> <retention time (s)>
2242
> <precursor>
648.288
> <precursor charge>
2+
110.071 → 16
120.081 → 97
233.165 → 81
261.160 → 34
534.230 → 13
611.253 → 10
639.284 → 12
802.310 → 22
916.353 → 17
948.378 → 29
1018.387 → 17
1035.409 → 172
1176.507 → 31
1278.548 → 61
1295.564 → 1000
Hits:
* FLSGDNQHYNT (90%)
Calculated mass: 1294.5578 Da
Matched intensity: 93%
Cleavages seen: 4 of 10
Measured neutral mass: 1294.561 Da
Residues the ladder does not order: F1-L2, G4-Q7, H8-N10
Peak annotations:
110.071 imm. H
120.081 imm. F
233.165 a2
261.160 b2
534.230 y4
639.284 parent-H2O^2
948.378 y8
1018.387 y9-NH3
1035.409 y9
1176.507 b10
1295.564 parent

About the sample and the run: Origin (species): Homo sapiens. Sample details: run type: fraction series; strain: SK-N-MC expressing HLA-A*02:01; material: cells; health: Ewing sarcoma; treatment: untreated; extract: HLA class I peptides (bb7.2 immunoprecipitation); fraction: 2. Measurement was carried out with no protease digestion. The instrument was Orbitrap Fusion.